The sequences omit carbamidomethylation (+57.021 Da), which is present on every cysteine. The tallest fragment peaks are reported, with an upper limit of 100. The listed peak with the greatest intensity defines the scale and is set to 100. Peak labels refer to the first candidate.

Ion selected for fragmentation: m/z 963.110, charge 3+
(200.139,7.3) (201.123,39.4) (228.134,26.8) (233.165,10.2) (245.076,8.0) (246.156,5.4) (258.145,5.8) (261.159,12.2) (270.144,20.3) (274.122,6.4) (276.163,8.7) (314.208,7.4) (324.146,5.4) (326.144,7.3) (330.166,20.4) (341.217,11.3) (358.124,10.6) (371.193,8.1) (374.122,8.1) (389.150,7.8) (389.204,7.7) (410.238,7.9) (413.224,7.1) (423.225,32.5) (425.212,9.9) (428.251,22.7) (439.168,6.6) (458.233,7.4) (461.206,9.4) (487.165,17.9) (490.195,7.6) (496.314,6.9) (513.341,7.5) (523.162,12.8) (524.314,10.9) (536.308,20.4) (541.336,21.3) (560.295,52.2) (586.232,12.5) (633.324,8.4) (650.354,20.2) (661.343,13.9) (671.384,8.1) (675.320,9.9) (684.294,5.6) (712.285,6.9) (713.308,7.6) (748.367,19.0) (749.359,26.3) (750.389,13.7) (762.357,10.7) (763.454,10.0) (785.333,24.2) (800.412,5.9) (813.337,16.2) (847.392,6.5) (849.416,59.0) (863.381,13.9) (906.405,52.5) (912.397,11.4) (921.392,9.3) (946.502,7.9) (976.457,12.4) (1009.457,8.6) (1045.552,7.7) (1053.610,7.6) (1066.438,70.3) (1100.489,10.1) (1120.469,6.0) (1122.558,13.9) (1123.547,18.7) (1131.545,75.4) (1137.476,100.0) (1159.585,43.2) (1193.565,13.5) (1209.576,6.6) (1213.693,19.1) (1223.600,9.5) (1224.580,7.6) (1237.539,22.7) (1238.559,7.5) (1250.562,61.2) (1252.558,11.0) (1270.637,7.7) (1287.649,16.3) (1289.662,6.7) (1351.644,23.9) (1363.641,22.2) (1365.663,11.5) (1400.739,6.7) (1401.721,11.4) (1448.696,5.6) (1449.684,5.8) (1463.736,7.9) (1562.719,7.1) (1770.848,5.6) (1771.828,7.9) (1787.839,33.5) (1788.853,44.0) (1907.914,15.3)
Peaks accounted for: 276.163 -> y2, 413.224 -> y3, 560.295 -> y4, 675.320 -> y5, 762.357 -> y6, 906.405 -> y8, 1066.438 -> y9, 1137.476 -> y10, 1250.562 -> y11, 1363.641 -> y12, 1787.839 -> y16, 389.204 -> b4, 1100.489 -> b9, 713.308 -> b12++, 1770.848 -> y16-NH3, 270.144 -> b3-H2O, 371.193 -> b4-H2O, 326.144 -> internal PNN, 389.150 -> internal CID, 425.212 -> internal PNNV, 490.195 -> internal TCID, 1788.853 -> y16 isotope
Putative peptide: STVTCIDWHPNNVLLACGSSDFHTR, probability 0.99
Modified residues: only the fixed ones; Backbone bonds with an ion: 13 of 24; Protein: Actin-related protein 2/3 complex subunit (A0A5K4F1Q8); Taxon: Schistosoma mansoni; Residues the ladder does not order: S1-T4, C5-H9, P10-N12, G18-S19, T24-R25

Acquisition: The material is from Schistosoma mansoni. Experimental condition: material: male posterior third (back end); time: adult, 45 days after mouse infection; sex: male. The protease used was trypsin.